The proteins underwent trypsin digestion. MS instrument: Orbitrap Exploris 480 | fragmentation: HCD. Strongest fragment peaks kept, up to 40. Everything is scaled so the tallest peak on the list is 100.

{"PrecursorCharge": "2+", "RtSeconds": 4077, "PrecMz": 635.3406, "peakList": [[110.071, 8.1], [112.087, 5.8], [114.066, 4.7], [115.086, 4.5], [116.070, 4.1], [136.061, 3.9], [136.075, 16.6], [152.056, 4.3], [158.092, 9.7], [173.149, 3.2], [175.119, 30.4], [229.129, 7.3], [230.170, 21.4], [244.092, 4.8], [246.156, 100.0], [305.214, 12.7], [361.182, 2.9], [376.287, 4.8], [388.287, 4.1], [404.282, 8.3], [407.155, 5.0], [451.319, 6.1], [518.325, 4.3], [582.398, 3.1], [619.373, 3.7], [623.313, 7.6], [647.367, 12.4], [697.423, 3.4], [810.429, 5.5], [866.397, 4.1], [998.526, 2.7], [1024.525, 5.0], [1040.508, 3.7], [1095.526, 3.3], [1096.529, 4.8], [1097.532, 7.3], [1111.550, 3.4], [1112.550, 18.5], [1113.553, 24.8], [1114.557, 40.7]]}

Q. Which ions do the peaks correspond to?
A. y1 +R (175.12), y2 +A (246.16), y3 +D (361.18), y5 +YV (623.31), y7 +NE (866.40), b1 +[TMTpro]-V (404.28), b2 +N (518.33), b3 +E (647.37), b4 +Y (810.43), b6 +VD (1024.53), y1-NH3 (158.09), y2-NH3 (229.13), a1 (376.29), a3 (619.37), int. NE (244.09), int. NEY (407.16), immonium R-NH3 (112.09), immonium Y (136.08), cleaved tag (305.21)

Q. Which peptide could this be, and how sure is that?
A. [TMTpro]-VNEYVDAR (firm)